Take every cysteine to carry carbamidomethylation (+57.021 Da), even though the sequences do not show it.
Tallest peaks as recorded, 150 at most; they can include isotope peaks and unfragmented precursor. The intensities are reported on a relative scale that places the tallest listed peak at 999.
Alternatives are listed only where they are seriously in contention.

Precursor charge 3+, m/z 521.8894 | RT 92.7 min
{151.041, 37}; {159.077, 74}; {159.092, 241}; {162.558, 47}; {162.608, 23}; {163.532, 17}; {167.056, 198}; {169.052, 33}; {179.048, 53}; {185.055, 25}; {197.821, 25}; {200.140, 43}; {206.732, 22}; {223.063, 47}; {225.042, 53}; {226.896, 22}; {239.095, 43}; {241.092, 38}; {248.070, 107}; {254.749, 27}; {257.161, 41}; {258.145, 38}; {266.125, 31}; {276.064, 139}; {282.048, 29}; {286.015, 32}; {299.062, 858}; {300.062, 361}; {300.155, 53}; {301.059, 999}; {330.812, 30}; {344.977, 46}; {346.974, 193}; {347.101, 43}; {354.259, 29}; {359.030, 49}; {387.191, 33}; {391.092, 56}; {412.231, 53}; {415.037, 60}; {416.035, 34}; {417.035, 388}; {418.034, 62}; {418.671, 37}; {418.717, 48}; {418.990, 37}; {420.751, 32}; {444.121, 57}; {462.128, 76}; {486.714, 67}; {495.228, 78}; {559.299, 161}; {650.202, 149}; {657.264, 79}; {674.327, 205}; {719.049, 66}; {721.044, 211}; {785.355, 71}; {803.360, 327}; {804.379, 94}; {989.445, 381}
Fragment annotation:
y3 412.23
y4 559.30
y5 674.33
y6 803.36
y7 989.45
y7^2+ 495.23
b2 276.06
b3 391.09
b4 462.13
y2-H2O 257.16
y2-NH3 258.15
y6-H2O 785.36
y7-NH3^2+ 486.71
b4-H2O 444.12
a2 248.07
int(DAL) 300.16
int(CDA) 347.10
imm(W) 159.09
First choice: N[+0.9840]CDALWEDFHQK
Posterior probability: 99%

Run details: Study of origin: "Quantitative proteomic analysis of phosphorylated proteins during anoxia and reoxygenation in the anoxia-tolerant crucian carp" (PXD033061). organism=Carassius carassius. Conditions of this sample: material: brain; extract: phosphopeptides (TiO2 enrichment). Digestion: trypsin. The instrument was Q Exactive.